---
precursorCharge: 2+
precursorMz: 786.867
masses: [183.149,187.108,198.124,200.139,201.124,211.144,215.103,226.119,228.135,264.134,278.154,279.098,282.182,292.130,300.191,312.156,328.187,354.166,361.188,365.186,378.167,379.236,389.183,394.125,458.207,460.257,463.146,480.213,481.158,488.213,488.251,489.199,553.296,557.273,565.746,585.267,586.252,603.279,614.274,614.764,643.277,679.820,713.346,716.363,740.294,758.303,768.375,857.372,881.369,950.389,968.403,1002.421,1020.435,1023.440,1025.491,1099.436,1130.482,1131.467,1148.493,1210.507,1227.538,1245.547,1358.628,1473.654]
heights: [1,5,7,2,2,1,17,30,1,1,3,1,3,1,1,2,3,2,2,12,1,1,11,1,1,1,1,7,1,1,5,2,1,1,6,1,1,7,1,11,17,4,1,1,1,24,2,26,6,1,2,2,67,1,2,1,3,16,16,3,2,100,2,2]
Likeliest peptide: VDLPQYVDYDSMK [99%]
Molecular formula: C70H105N15O24S; Explained intensity: 91%; Protein: E3 ubiquitin-protein ligase RSP5 (RSP5, P39940); Position in protein: 781-793; Organism: Saccharomyces cerevisiae; Measured neutral mass: 1571.719 Da; Stretches of unproven order: M12-K13
Assigned peaks: y2 at 278.15, y3 at 365.19, y4 at 480.21, y5 at 643.28, y6 at 758.30, y7 at 857.37, y8 at 1020.44, y9 at 1148.49, y10 at 1245.55, y11 at 1358.63, y11++ at 679.82, y12 at 1473.65, b2 at 215.10, b3 at 328.19, b5 at 553.30, b6 at 716.36, y6-H2O at 740.29, y8-H2O at 1002.42, y9-H2O at 1130.48, y9-NH3 at 1131.47, y9-H2O++ at 565.75, y10-H2O at 1227.54, y10-H2O++ at 614.27, y10-NH3++ at 614.76, a2 at 187.11, a3 at 300.19, LP-CO internal at 183.15, PQ-CO internal at 198.12, LP internal at 211.14, PQ internal at 226.12, QY-CO internal at 264.13, DY internal at 279.10, QY internal at 292.13, YVD internal at 378.17, PQY internal at 389.18, DYD internal at 394.13, DYDS internal at 481.16, PQYV internal at 488.25, PQYVD internal at 603.28

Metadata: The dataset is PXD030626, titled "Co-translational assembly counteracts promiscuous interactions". Species: Saccharomyces cerevisiae. The proteins had been digested by trypsin. Acquisition was done on Orbitrap Fusion Lumos. Fragment peaks have been charge-reduced to 1+ wherever their charge could be determined.